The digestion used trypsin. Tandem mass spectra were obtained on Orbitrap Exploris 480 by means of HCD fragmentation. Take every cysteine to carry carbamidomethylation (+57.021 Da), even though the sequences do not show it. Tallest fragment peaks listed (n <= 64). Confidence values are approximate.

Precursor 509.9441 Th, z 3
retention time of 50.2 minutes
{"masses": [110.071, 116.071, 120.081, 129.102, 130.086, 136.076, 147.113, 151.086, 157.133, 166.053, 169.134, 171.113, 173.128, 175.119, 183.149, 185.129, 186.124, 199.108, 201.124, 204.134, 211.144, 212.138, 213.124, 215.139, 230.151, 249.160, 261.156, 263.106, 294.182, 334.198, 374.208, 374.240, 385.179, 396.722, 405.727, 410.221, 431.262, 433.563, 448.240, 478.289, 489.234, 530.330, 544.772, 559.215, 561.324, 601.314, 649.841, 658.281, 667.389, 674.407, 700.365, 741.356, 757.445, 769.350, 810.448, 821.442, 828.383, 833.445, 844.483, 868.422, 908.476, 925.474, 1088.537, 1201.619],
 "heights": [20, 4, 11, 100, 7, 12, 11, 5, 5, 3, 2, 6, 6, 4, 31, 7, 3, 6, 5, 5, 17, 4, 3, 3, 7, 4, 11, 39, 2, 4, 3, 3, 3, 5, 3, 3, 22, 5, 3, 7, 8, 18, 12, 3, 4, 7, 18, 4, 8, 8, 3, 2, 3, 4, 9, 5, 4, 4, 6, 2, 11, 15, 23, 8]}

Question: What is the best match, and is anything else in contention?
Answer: KTPLYDE[Methyl]HVGLGGK
Est. probability: 0.90

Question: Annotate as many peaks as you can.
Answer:
- 110.071: imm H
- 129.102: y1-H2O
- 130.086: y1-NH3
- 136.076: imm Y
- 147.113: y1
- 171.113: int. GL
- 183.149: int. PL-CO
- 186.124: y2-H2O
- 199.108: int. TP
- 204.134: y2
- 211.144: int. PL
- 212.138: b2-H2O
- 213.124: b2-NH3
- 230.151: b2
- 261.156: y3
- 334.198: y7(2+)
- 374.208: int. PLY
- 374.240: y4
- 396.722: y8-H2O(2+)
- 405.727: y8(2+)
- 431.262: y5
- 433.563: y12(3+)
- 489.234: int. PLYD
- 530.330: y6
- 544.772: y10(2+)
- 559.215: int. YDE[Methyl]H
- 601.314: y11(2+)
- 649.841: y12(2+)
- 667.389: y7
- 700.365: y13(2+)
- 769.350: int. PLYDE[Methyl]H
- 810.448: y8
- 925.474: y9
- 1088.537: y10
- 1201.619: y11